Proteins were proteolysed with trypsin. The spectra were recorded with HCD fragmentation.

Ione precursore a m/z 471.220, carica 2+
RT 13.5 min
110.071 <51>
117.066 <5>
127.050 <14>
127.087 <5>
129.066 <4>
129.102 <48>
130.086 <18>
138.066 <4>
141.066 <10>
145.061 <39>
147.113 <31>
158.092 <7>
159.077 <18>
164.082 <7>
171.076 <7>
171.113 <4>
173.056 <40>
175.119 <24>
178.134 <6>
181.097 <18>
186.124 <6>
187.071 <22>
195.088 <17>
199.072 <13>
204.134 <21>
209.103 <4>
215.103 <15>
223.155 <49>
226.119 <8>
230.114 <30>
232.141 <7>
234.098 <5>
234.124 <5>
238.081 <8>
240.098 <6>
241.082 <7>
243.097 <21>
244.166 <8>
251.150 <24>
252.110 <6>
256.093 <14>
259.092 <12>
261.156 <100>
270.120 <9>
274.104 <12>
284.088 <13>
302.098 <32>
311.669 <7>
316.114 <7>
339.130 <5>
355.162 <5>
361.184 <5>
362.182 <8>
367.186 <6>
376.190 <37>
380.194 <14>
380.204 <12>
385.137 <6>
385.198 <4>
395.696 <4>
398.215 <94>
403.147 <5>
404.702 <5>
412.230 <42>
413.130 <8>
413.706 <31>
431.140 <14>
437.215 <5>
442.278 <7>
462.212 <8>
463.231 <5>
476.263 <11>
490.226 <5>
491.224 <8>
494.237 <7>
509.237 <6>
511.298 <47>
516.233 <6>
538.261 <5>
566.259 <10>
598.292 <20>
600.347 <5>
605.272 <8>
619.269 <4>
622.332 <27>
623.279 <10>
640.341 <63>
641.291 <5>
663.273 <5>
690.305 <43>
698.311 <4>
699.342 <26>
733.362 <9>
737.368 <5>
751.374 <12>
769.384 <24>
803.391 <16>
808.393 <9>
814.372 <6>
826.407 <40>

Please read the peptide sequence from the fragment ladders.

Since the precursor at m/z 471.220 has charge 2+, its neutral mass is 940.425 Da.

Start at 19.018 (water plus a proton) and follow the y series from the C-terminus:
y1 147.113: +128.095 = K
y2 204.134: +57.021 = G
y3 261.156: +57.022 = G
y4 398.215: +137.059 = H
y5 511.298: +113.083 = L/I
y6 640.341: +129.043 = E
y7 769.384: +129.043 = E
y8 826.407: +57.023 = G
From the final y ion to the whole peptide (MH+): 115.03 = perhaps D

Stepping through the b ions from the N-terminus, beginning from a proton (1.007):
b2 173.056: +172.049 = maybe D + G; order not shown
b3 302.098: +129.042 = E
b4 431.140: +129.042 = E

What the steps support is [115.03]GEELHGGK; they leave the rest open. Read L as L or I.

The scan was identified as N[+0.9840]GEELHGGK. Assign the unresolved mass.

115.03 Da is N[+0.9840], whose residues add up to 115.027.
Total: 940.425 Da calculated, 940.425 Da from the precursor.

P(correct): 0.99
Marked peaks:
y(1)	147.113
y(2)	204.134
y(3)	261.156
y(4)	398.215
y(5)	511.298
y(6)	640.341
y(7)	769.384
y(7)^2	385.198
y(8)	826.407
y(8)^2	413.706
b(2)	173.056
b(3)	302.098
b(4)	431.140
y(1)-H2O	129.102
y(1)-NH3	130.086
y(2)-H2O	186.124
y(4)-H2O	380.204
y(6)-H2O	622.332
y(6)-H2O^2	311.669
y(7)-H2O	751.374
y(7)-H2O^2	376.190
y(8)-H2O	808.393
y(8)-H2O^2	404.702
b(3)-H2O	284.088
b(4)-H2O	413.130
b(6)-H2O	663.273
a(2)	145.061
a(3)	274.104
a(4)	403.147
p-H2O^2	462.212
int(GE-CO)	159.077
int(GE)	187.071
int(HG)	195.088
int(LH-CO)	223.155
int(EE-H2O)	241.082
int(LH)	251.150
int(HGG)	252.110
int(EE)	259.092
int(GEE)	316.114
int(ELH-H2O)	362.182
int(ELH)	380.194
int(ELHG)	437.215
int(EELH)	509.237
immonium H	110.071